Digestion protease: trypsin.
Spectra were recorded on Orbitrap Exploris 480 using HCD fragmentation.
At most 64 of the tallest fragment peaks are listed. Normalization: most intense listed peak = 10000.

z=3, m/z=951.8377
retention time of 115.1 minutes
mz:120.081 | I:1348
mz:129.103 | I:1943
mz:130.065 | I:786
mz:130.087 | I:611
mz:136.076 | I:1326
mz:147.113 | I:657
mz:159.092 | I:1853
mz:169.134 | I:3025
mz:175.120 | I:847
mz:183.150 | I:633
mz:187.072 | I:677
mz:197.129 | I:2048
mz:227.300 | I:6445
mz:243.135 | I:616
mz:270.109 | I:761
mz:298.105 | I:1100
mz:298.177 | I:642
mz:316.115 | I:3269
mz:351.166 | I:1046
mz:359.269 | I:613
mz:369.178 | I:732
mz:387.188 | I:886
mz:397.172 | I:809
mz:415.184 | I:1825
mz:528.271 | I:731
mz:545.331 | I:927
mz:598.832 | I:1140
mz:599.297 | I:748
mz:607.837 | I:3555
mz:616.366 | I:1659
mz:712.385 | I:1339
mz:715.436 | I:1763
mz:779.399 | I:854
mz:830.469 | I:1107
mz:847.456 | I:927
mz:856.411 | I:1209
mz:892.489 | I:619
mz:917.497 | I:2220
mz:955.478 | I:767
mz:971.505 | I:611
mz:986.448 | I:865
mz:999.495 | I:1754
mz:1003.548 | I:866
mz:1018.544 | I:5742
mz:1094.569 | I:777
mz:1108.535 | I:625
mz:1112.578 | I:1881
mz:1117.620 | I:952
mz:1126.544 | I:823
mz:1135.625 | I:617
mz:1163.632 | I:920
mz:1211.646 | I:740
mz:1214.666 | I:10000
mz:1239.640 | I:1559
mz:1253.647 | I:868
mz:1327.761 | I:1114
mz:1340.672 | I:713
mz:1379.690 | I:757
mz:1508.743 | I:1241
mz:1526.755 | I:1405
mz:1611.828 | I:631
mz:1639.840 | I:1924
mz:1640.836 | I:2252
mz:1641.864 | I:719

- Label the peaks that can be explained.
  147.113 is y(1) +K, 359.269 is y(3) +VL, 545.331 is y(5) +GE, 616.366 is y(6) +A, 715.436 is y(7) +V, 830.469 is y(8) +D, 917.497 is y(9) +S, 1018.544 is y(10) +T, 1117.620 is y(11) +V, 1214.666 is y(12) +P, 607.837 is y(12)++, 1327.761 is y(13) +L, 1163.632 is y(22)++, 187.072 is b(2) +EG, 316.115 is b(3) +Q(deam), 415.184 is b(4) +V, 528.271 is b(5) +I, 1126.544 is b(10), 1239.640 is b(11) +L, 1526.755 is b(14) +GTE, 1639.840 is b(15) +L, 129.103 is y(1)-H2O, 130.087 is y(1)-NH3, 598.832 is y(12)-H2O++, 1211.646 is y(23)-NH3++, 298.105 is b(3)-H2O, 397.172 is b(4)-H2O, 1108.535 is b(10)-H2O, 1379.690 is b(13)-H2O, 1508.743 is b(14)-H2O, 387.188 is a(4), 169.134 is int(PV-CO), 197.129 is int(PV), 243.135 is int(EL), 298.177 is int(PVT), 136.076 is imm(Y), 1640.836 is b(15) iso1

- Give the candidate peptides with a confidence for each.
  EGQ(deam)VIGYLHQLGTELPVTSDVAGEVLK
Conf.: firm, 98%
Other contenders: none

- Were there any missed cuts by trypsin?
  None present.

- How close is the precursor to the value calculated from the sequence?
  The m/z calculates to 951.8342, so the error is +3.7 ppm.

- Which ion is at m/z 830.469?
  The signal at m/z 830.469 corresponds to y(8), namely the last 8 residues (DVAGEVLK), charge 1+.

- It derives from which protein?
  tRNA (guanine(37)-N1)-methyltransferase (AT9943_LOCUS13765, A0A7G2ERT9), residues 716 to 742; number of other genes with the same peptide: 2.